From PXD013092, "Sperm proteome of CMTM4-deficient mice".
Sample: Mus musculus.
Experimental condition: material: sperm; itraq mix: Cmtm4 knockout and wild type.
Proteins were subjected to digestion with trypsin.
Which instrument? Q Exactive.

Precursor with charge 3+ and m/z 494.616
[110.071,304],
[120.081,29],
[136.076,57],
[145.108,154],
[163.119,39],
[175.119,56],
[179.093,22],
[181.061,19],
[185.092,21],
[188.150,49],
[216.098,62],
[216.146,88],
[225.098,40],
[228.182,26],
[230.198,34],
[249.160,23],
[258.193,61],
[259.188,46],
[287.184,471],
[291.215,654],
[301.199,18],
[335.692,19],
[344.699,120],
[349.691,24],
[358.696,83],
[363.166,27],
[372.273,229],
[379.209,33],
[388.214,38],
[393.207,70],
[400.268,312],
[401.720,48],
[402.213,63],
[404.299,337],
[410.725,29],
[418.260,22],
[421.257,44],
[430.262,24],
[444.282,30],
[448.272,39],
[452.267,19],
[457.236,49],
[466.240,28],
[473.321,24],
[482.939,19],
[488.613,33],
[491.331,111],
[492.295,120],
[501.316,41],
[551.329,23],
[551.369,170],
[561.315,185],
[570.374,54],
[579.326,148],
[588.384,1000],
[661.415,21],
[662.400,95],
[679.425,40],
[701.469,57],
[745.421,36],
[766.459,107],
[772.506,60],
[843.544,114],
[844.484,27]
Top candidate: (itraq4)-LYASHSQFIK(itraq4) (very strong, 99%)
Chemical formula: C64[13C]6H108N16[15N]2O17
Calculated mass: 1480.8282 Da
Matched intensity: 48%
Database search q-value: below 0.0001
Organism: Mus musculus
Observed mass: 1480.826 Da
Residues the ladder does not order: none
Peaks accounted for: Imm-H = 110.071; Imm-F = 120.081; Imm-Y = 136.076; cleaved tag = 145.108; int SQ = 216.098; int SH = 225.098; a_1 = 230.198; b_1 = 258.193; y_1 = 291.215; b_5-H2O²⁺ = 349.691; b_5²⁺ = 358.696; int SQF = 363.166; b_6-H2O²⁺ = 393.207; b_6²⁺ = 402.213; y_2 = 404.299; b_2 = 421.257; y_6²⁺ = 452.267; b_7-H2O²⁺ = 457.236; b_7²⁺ = 466.240; parent-H2O³⁺ = 488.613; b_3 = 492.295; a_4 = 551.329; y_3 = 551.369; b_4-H2O = 561.315; b_4 = 579.326; y_4-H2O = 661.415; y_4-NH3 = 662.400; y_4 = 679.425; y_5 = 766.459